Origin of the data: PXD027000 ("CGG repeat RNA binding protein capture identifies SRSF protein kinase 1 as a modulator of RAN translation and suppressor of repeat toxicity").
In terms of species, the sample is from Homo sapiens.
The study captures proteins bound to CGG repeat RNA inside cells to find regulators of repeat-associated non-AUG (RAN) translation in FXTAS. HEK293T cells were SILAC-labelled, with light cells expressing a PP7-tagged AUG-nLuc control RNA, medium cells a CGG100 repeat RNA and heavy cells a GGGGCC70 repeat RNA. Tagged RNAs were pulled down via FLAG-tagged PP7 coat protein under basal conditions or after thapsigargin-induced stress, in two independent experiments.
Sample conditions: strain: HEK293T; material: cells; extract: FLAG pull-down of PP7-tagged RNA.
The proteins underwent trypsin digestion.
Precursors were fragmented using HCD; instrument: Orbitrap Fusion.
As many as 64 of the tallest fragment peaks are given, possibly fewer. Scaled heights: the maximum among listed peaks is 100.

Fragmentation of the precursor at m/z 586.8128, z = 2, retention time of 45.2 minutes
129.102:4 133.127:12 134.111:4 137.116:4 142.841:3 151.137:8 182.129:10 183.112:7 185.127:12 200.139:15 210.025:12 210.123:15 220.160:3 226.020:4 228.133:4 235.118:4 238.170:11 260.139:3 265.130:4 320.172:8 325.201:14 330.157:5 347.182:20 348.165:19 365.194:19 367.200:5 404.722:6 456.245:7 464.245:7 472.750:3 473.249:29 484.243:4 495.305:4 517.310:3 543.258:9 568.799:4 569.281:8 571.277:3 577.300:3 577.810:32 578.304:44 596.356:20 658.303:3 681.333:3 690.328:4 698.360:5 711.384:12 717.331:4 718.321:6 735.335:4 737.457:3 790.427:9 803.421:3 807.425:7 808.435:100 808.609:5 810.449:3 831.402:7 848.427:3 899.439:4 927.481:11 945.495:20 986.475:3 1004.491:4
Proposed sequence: QVHPDTGISSK[Label:2H(4)], near certain, 99%
PTMs: a SILAC label on K11
Elemental formula: C49H77[2H]4N15O18
Calculated mass: 1171.6135 Da
Precursor error: -2.1 ppm
Intensity explained: 74%
Bond coverage: 9 of 10
Measured neutral mass: 1171.611 Da
Matched peaks:
mz,ion
133.127,y1-H2O
134.111,y1-NH3
151.137,y1
200.139,a2
210.123,b2-H2O
220.160,y2-H2O
228.133,b2
235.118,internal-HP
238.170,y2
325.201,y3
347.182,b3-H2O
348.165,b3-NH3
365.194,b3
404.722,y8++
464.245,y9-H2O++
473.249,y9++
484.243,internal-PDTGI
495.305,y5
577.810,precursor-H2O++
578.304,precursor-NH3++
596.356,y6
711.384,y7
717.331,b7-H2O
718.321,b7-NH3
735.335,b7
790.427,y8-H2O
808.435,y8
831.402,b8-NH3
848.427,b8
927.481,y9-H2O
945.495,y9
1004.491,b10-H2O